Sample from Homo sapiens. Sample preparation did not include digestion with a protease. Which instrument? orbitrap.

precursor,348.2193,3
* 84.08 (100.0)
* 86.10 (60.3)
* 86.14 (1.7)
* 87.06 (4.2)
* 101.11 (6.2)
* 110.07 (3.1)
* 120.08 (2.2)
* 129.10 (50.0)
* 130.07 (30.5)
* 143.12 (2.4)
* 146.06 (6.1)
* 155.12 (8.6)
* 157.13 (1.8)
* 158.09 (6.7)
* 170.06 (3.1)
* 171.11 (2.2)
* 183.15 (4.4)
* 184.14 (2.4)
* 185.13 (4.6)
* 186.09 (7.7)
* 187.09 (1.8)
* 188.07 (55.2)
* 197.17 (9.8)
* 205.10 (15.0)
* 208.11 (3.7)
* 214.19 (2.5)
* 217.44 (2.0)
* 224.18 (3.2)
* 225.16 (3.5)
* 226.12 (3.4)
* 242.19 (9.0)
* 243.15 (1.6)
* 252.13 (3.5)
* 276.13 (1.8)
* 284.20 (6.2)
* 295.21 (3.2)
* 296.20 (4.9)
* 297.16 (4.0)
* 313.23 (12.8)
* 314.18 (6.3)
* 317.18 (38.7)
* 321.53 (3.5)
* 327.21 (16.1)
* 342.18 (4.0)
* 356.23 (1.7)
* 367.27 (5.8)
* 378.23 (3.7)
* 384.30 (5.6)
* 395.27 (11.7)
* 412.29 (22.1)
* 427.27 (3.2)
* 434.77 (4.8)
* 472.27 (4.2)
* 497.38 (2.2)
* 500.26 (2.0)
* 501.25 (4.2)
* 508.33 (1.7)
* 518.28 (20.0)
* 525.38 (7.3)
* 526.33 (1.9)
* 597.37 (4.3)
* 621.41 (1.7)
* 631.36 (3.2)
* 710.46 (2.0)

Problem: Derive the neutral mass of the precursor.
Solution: Evaluating 3 × (m/z − 1.00728) gives 1041.636 Da.

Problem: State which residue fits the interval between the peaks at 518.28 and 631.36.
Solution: The distance between the peaks is 113.08, which fits the residue mass of leucine or isoleucine (L/I), 113.08.

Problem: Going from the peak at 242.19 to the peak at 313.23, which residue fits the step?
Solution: The peaks are 71.04 apart, matching alanine (A) with residue mass 71.04.

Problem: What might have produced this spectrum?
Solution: KLAVIKNAW 0.99

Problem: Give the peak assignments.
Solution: {"immonium K-NH3": 84.08, "immonium L/I": 86.10, "immonium N": 87.06, "a1": 101.11, "y1-H2O": 187.09, "y1": 205.10, "a2": 214.19, "b2-H2O": 224.18, "b2-NH3": 225.16, "b2": 242.19, "y2": 276.13, "internal LAV": 284.20, "b3-H2O": 295.21, "b3-NH3": 296.20, "b3": 313.23, "internal KNA": 314.18, "internal IKN": 356.23, "a4": 384.30, "b4-NH3": 395.27, "b4": 412.29, "internal IKNA": 427.27, "a5": 497.38, "y4-H2O": 500.26, "y4-NH3": 501.25, "y4": 518.28, "b5": 525.38, "y5": 631.36}

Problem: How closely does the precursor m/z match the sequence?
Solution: By calculation the m/z is 348.2184, which means an error of +2.5 ppm.

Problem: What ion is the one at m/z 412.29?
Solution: Peak m/z 412.29 -> b4: the first 4 residues (KLAV), charge 1+.

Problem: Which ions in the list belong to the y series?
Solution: y1, y2, y4 and y5.

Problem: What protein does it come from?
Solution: 4'-phosphopantetheine phosphatase (PANK4, Q9NVE7), residues 744 to 752.